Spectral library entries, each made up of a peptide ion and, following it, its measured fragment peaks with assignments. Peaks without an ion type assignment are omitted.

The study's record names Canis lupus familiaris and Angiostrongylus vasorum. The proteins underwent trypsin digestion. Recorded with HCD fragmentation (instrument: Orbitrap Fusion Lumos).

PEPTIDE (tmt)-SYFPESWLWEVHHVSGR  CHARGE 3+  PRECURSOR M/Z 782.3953
picco 110.0710 int. 19 "imm. H"
picco 120.0804 int. 14 "imm. F"
picco 136.0754 int. 22 "imm. Y"
picco 159.0912 int. 92 "imm. W"
picco 175.1186 int. 18 "y1+"
picco 227.1018 int. 12 "internal PE"
picco 230.1696 int. 43 "intact tag"
picco 237.1337 int. 21 "internal VH"
picco 317.2012 int. 20 "b1+"
picco 346.6830 int. 16 "y6++"
picco 418.2399 int. 19 "y4+"
picco 480.2637 int. 20 "b2+"
picco 555.2988 int. 54 "y5+"
picco 599.3376 int. 23 "a3+"
picco 627.3331 int. 100 "b3+"
picco 692.3580 int. 23 "y6+"
picco 791.4260 int. 24 "y7+"
picco 853.4286 int. 43 "b5+"
picco 912.4638 int. 17 "a6+"
picco 920.4678 int. 45 "y8+"
picco 922.4486 int. 35 "b6-H2O+"
picco 940.4602 int. 68 "b6+"
picco 1106.5479 int. 73 "y9+"
picco 1108.5271 int. 16 "b7-H2O+"
picco 1219.6382 int. 31 "y10+"
picco 1239.6262 int. 16 "b8+"
Estimated confidence: 99%

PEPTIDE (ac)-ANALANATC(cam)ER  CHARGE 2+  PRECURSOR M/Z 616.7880
picco 114.0547 int. 12 "b1+"
picco 158.0920 int. 8 "y1-NH3+"
picco 175.1185 int. 18 "y1+"
picco 186.0868 int. 8 "internal NA"
picco 228.0973 int. 100 "b2+"
picco 257.1238 int. 3 "internal ANA"
picco 262.0847 int. 4 "internal TC(cam)"
picco 271.1395 int. 18 "a3+"
picco 299.1343 int. 72 "b3+"
picco 299.1701 int. 3 "internal NAL"
picco 304.1609 int. 4 "y2+"
picco 395.1914 int. 3 "b4-NH3+"
picco 412.2183 int. 6 "b4+"
picco 447.1653 int. 5 "y3-NH3+"
picco 464.1908 int. 8 "y3+"
picco 548.2120 int. 3 "y4-NH3+"
picco 565.2382 int. 15 "y4+"
picco 636.2753 int. 15 "y5+"
picco 733.2905 int. 9 "y6-NH3+"
picco 750.3182 int. 38 "y6+"
picco 804.3280 int. 10 "y7-NH3+"
picco 821.3547 int. 81 "y7+"
picco 917.4167 int. 3 "y8-NH3+"
picco 934.4385 int. 41 "y8+"
picco 1005.4785 int. 4 "y9+"
Estimated confidence: 99%

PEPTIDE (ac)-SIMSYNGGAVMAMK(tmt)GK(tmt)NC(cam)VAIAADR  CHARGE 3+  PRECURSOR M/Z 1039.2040
picco 104.0524 int. 13 "imm. M"
picco 136.0753 int. 15 "imm. Y"
picco 175.1183 int. 70 "y1+"
picco 225.1227 int. 100 "b2-H2O+"
picco 230.1695 int. 92 "intact tag"
picco 243.1333 int. 76 "b2+"
picco 374.1737 int. 36 "b3+"
picco 432.2194 int. 18 "y4+"
picco 443.1951 int. 41 "b4-H2O+"
picco 461.2044 int. 13 "b4+"
picco 616.3409 int. 17 "y6+"
picco 946.5347 int. 13 "y13++"
picco 982.0526 int. 13 "y14++"
picco 982.5540 int. 20 "y14++ isotope"
picco 1047.5720 int. 25 "y15++"
picco 1097.1075 int. 14 "y16++"
picco 1132.6226 int. 14 "y17++"
picco 1161.1321 int. 18 "y18++"
picco 1189.6433 int. 36 "y19++"
picco 1246.6664 int. 29 "y20++"
picco 1363.2054 int. 18 "y22-NH3++"
picco 1371.7112 int. 18 "y22++"
picco 1372.2159 int. 49 "y22++ isotope"
picco 1403.7614 int. 22 "y11+"
Estimated confidence: 99%

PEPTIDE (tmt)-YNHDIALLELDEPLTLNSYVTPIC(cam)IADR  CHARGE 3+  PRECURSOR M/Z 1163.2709
picco 175.1183 int. 29 "y1+"
picco 183.1485 int. 16 "internal PL-CO"
picco 211.1434 int. 11 "internal PL"
picco 215.1383 int. 9 "internal LT"
picco 243.1332 int. 6 "internal LE"
picco 294.1805 int. 17 "internal PLT-H2O"
picco 312.1908 int. 12 "internal PLT"
picco 371.1740 int. 11 "internal PIC(cam)"
picco 380.1840 int. 68 "b4++"
picco 436.7258 int. 37 "b5++"
picco 472.2443 int. 100 "b6++"
picco 507.2752 int. 9 "b2+"
picco 528.7864 int. 34 "b7++"
picco 644.3351 int. 9 "b3+"
picco 649.8491 int. 19 "b9++"
picco 759.3605 int. 54 "b4+"
picco 763.9049 int. 8 "b11++"
picco 844.4338 int. 33 "y7+"
picco 872.4442 int. 27 "b5+"
picco 943.4810 int. 42 "b6+"
picco 945.4811 int. 25 "y8+"
picco 1044.5475 int. 17 "y9+"
picco 1056.5651 int. 32 "b7+"
picco 1169.6492 int. 16 "b8+"
picco 1207.6121 int. 14 "y10+"
picco 1294.6422 int. 16 "y11+"
picco 1298.6909 int. 12 "b9+"
picco 1391.6614 int. 7 "y12-NH3+"
picco 1408.6832 int. 21 "y12+"
picco 1521.7693 int. 8 "y13+"
picco 1522.7712 int. 10 "y13+ isotope"
picco 1526.7981 int. 9 "b11+"
picco 1527.8041 int. 14 "b11+ isotope"
picco 1622.8148 int. 7 "y14+"
picco 1655.8390 int. 9 "b12+"
Estimated confidence: 99%

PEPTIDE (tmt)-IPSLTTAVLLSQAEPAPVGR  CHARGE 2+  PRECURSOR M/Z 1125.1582
picco 169.1330 int. 3 "internal PV-CO"
picco 175.1185 int. 6 "y1+"
picco 185.0914 int. 4 "internal PS"
picco 197.1279 int. 4 "internal PV"
picco 230.1698 int. 100 "intact tag"
picco 280.1649 int. 3 "internal PSL-H2O"
picco 298.1752 int. 4 "internal PSL"
picco 315.2591 int. 42 "a1+"
picco 343.2540 int. 35 "b1+"
picco 399.2234 int. 3 "internal PSLT"
picco 411.2349 int. 11 "y4-NH3+"
picco 428.2620 int. 7 "y4+"
picco 571.3089 int. 4 "internal PSLTTA"
picco 579.3254 int. 5 "y6-NH3+"
picco 596.3517 int. 29 "y6+"
picco 640.4225 int. 3 "b4+"
picco 725.3942 int. 3 "y7+"
picco 796.4330 int. 4 "y8+"
picco 814.5242 int. 3 "a6+"
picco 842.5179 int. 4 "b6+"
picco 913.5570 int. 8 "b7+"
picco 924.4889 int. 3 "y9+"
picco 1011.5238 int. 9 "y10+"
picco 1012.6272 int. 8 "b8+"
picco 1237.6923 int. 13 "y12+"
picco 1336.7584 int. 10 "y13+"
picco 1407.7979 int. 9 "y14+"
picco 1508.8488 int. 8 "y15+"
picco 1609.8954 int. 12 "y16+"
picco 1722.9767 int. 5 "y17+"
picco 1810.0040 int. 3 "y18+"
picco 1907.0640 int. 53 "y19+"
Estimated confidence: 99%